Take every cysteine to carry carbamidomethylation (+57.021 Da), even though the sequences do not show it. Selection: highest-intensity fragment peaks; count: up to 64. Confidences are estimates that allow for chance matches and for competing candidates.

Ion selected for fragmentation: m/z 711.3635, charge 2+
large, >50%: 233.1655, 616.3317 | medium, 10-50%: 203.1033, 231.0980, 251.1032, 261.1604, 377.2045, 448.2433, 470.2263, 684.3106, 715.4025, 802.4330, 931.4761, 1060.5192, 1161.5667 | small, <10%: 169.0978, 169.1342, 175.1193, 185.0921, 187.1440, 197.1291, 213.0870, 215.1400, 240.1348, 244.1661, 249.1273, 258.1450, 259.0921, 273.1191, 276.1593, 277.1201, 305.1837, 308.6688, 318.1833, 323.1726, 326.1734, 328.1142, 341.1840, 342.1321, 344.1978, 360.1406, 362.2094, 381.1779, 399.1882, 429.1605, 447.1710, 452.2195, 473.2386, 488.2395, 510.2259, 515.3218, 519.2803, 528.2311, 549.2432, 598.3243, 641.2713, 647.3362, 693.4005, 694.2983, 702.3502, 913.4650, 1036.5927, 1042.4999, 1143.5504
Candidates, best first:
- FLTEESVPAATEK - confident
Chemical formula: C63H100N14O23
Calculated monoisotopic mass: 1420.7086 Da
Bonds covered: 10 of 12
Neutral mass: 1420.712 Da
Order taken from the database: F1-L2, E12-K13
Identified fragments: PA internal 169.0978; VP-CO internal 169.1342; LT-CO internal 187.1440; VP internal 197.1291; TE-CO internal 203.1033; TE-H2O internal 213.0870; LT internal 215.1400; TE internal 231.0980; a2 233.1655; PAA internal 240.1348; y2-H2O 258.1450; EE internal 259.0921; b2 261.1604; y2 276.1593; y6^2+ 308.6688; PAAT internal 341.1840; TEE-H2O internal 342.1321; b3-H2O 344.1978; TEE internal 360.1406; b3 362.2094; y3 377.2045; TEES internal 447.1710; y4 448.2433; PAATE internal 470.2263; b4-H2O 473.2386; y5 519.2803; y6-H2O 598.3243; y6 616.3317; y7 715.4025; y8 802.4330; y9-H2O 913.4650; y9 931.4761; y10-H2O 1042.4999; y10 1060.5192; y11-H2O 1143.5504; y11 1161.5667

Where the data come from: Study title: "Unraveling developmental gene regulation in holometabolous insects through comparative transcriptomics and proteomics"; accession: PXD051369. Sample from Bombyx mori. The sample: material: whole animal; time: pupa, day 3 post-pupation; stage: pupa. The peptides result from digestion with trypsin. The spectra come from Orbitrap Exploris 480, and fragmentation was by HCD.